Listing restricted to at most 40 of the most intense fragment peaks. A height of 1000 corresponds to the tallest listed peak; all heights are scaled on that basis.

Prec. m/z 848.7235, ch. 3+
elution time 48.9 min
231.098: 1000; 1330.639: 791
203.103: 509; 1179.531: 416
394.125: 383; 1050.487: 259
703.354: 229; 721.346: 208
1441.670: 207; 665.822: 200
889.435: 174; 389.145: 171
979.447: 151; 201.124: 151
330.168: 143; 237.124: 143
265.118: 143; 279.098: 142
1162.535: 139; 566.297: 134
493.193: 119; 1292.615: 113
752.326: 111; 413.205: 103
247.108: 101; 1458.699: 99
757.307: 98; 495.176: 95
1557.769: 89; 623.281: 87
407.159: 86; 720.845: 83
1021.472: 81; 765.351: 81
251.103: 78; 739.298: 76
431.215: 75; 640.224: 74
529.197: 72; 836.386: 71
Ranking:
1. TEVTYDDYVQPAC[Carbamidomethyl]LWHANAYK | 0.99
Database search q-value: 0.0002 | From protein: Chymotrypsin-C-like (LOC113512770, A0ABM3MEE9) | Position in protein: 286-306 | Organism: Galleria mellonella
Explained peaks: 201.124: internal-VT; 203.103: a(2); 231.098: b(2); 237.124: internal-TY-CO; 247.108: internal-TY-H2O; 251.103: internal-YD-CO; 265.118: internal-TY; 279.098: internal-YD; 330.168: b(3); 394.125: internal-YDD; 413.205: b(4)-H2O; 431.215: b(4); 493.193: internal-DDYV; 495.176: internal-TYDD; 566.297: y(5); 665.822: y(11)²⁺; 703.354: y(6); 721.346: y(12)-NH3²⁺; 765.351: internal-PAC[Carbamidomethyl]LWH; 889.435: y(7); 1330.639: y(11); 1441.670: y(12)-NH3; 1458.699: y(12); 1557.769: y(13)

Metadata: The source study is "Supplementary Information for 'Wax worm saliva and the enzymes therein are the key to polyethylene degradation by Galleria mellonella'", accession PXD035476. Sample origin: Galleria mellonella. Saliva diluted in Tris-Cl/NaCl/DTT/glycerol buffer; tryptic peptides separated on Easy-nLC 1000 with PepMap C18 (15 cm), 60 min gradient; Q Exactive HF, data-dependent top-15 HCD, positive mode; Sequest/Proteome Discoverer search. Recorded for this sample: material: saliva; time: larva; medium: beeswax. The sample was digested using trypsin. Instrument | Q Exactive HF.